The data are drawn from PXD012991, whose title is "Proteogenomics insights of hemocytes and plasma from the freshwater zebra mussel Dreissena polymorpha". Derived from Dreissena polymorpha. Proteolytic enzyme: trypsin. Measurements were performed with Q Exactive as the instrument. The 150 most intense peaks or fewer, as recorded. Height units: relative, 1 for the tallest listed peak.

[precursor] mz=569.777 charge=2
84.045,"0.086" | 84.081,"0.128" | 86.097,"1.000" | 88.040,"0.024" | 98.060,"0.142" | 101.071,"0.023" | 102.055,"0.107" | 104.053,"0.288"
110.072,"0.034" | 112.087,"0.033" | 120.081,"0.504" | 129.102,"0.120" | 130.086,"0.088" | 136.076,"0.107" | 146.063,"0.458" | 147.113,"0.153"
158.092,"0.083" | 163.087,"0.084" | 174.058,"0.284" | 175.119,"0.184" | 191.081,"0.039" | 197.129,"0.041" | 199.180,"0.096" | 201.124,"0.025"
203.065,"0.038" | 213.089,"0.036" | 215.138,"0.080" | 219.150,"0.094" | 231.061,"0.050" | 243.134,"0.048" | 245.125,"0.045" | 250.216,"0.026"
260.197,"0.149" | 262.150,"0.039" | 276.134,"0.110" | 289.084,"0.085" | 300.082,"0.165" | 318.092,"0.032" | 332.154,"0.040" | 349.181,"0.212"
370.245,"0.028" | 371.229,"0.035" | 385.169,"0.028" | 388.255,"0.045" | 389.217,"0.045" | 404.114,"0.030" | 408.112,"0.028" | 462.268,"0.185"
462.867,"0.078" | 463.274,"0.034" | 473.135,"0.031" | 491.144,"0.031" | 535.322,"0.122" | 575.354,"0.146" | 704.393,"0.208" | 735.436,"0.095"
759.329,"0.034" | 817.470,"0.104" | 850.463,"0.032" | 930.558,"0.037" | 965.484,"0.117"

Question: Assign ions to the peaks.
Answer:
86.097	imm. L/I
120.081	imm. F
146.063	a1
104.053	imm. M
174.058	b1
300.082	internal DDS-H2O
147.113	y1
260.197	y2
84.081	imm. K-NH3
535.322	y4
129.102	y1-H2O
965.484	y8
276.134	internal FQ
735.436	y6
130.086	y1-NH3
84.045	imm. Q-NH3
289.084	b2
231.061	internal DD
388.255	y3
389.217	internal LFQ
203.065	internal DS
371.229	y3-NH3
318.092	internal DDS
850.463	y7
491.144	b4
473.135	b4-H2O
404.114	b3
370.245	y3-H2O
201.124	internal SL
88.040	imm. D
101.071	imm. Q

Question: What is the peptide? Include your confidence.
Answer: [Acetyl]-MDDSLFQLK (prob. 99%)
Apparently also in the isolation window: FVGTDEGALIEILSSR/3 at m/z 569.64, with y1 175.119, y2 262.150, y3 349.181, y4 462.268, y5 575.354, y6 704.393, y8 930.558